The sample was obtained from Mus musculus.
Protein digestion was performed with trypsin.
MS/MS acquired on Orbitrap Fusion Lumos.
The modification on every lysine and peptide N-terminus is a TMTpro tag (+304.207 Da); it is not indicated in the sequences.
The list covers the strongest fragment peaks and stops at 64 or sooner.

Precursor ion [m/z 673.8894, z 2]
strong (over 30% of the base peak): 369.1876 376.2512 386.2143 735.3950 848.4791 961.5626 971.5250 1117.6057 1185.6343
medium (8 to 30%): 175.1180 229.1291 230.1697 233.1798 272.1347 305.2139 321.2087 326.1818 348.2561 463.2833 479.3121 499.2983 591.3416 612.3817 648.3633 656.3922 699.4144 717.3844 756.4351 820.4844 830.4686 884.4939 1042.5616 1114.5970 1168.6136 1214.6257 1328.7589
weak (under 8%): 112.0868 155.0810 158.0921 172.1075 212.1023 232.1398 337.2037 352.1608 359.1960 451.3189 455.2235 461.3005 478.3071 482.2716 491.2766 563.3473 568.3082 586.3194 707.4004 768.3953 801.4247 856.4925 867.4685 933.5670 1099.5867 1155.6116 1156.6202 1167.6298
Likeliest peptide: ASQGSLLPGGR
Certainty: 0.99
Other contenders: none close
Calculated mass: 1345.7639 Da; Backbone bonds with an ion: 9 of 10; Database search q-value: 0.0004; Source protein: Peroxisome biogenesis factor 10 (Pex10, B1AUE5); Location: 124-134; Observed mass: 1345.764 Da; Order not fixed by the main ion series: P8-G9
Annotation: 386.2143 = y4, 369.1876 = y4-NH3, 848.4791 = b6, 971.5250 = y10, 735.3950 = b5, 961.5626 = b7, 376.2512 = b1, 175.1180 = y1, 756.4351 = y8, 348.2561 = a1, 305.2139 = intact tag, 499.2983 = y5, 717.3844 = b5-H2O, 648.3633 = b4, 463.2833 = b2, 884.4939 = y9, 591.3416 = b3, 820.4844 = a6, 830.4686 = b6-H2O, 612.3817 = y6, 699.4144 = y7, 272.1347 = y3-NH3, 212.1023 = PGG internal, 933.5670 = a7, 482.2716 = y5-NH3, 158.0921 = y1-NH3, 707.4004 = a5, 155.0810 = PG internal, 563.3473 = a3, 867.4685 = y9-NH3, 232.1398 = y2, 112.0868 = immonium R-NH3